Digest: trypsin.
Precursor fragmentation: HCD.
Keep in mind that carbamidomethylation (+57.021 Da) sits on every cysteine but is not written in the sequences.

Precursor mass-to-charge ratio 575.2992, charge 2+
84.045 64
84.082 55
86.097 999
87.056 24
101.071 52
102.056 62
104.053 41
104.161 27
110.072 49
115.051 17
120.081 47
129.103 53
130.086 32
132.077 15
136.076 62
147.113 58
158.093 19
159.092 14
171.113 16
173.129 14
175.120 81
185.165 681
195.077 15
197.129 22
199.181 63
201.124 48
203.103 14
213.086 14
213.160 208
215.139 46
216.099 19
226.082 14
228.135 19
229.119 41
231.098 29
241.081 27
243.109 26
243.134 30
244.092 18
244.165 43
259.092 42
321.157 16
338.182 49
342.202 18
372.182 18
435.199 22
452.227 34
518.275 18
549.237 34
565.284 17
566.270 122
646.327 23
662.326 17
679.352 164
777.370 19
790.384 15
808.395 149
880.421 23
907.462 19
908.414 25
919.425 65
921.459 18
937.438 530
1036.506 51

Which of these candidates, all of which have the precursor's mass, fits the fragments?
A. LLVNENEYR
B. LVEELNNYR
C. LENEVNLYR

Candidate B.

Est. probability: 0.99
Identified fragments:
imm. L/I: 86.097
a_2: 185.165
y_7: 937.438
b_2: 213.160
y_5: 679.352
y_6: 808.395
y_4: 566.270
y_1: 175.120
y_7-H2O: 919.425
imm. E-H2O: 84.045
imm. Y: 136.076
imm. E: 102.056
y_8: 1036.506
y_2: 338.182
internal VE-CO: 201.124
internal EL-CO: 215.139
internal EE: 259.092
internal VE: 229.119
y_4-NH3: 549.237
y_3: 452.227
internal EL: 243.134
internal EE-CO: 231.098
internal EE-H2O: 241.081
imm. N: 87.056
y_3-NH3: 435.199
internal LN: 228.135
y_1-NH3: 158.093
b_3: 342.202
y_5-NH3: 662.326
y_2-NH3: 321.157
y_6-H2O: 790.384